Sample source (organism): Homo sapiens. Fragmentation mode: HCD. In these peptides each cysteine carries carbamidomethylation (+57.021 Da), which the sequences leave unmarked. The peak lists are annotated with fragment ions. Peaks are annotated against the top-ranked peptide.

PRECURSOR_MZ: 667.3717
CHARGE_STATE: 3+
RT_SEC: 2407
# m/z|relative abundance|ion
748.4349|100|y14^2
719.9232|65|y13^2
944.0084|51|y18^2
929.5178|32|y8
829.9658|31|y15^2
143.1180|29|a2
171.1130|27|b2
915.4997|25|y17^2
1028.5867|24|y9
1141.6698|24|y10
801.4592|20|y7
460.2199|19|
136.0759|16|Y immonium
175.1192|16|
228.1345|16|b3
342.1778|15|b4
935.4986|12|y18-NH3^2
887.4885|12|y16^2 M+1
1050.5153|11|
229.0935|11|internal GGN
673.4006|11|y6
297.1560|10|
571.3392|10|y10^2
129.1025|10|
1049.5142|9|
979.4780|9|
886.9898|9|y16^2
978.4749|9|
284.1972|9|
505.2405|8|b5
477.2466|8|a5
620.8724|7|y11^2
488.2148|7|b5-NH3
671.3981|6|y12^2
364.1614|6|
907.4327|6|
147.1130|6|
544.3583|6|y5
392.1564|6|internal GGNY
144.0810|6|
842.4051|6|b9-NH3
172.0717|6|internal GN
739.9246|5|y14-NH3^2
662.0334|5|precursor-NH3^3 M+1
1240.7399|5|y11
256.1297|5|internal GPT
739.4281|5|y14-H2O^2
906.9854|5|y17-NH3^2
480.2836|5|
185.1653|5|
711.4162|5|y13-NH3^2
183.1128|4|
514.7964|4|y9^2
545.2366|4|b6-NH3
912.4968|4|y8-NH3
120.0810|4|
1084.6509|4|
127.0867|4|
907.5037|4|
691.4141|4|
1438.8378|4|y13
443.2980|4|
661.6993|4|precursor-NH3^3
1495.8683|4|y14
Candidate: LGGNYGPTVLVQQEALKRG 99%
PTMs: none
Monoisotopic mass: 1999.0851 Da
Mass error: +4.1 ppm
Cleavages seen: 14 of 18
From protein: Branched-chain-amino-acid aminotransferase, mitochondrial (BCAT2, O15382)
Location: 230-248
Taxon: Homo sapiens
Measured neutral mass: 1999.093 Da
Stretches of unproven order: A15-G19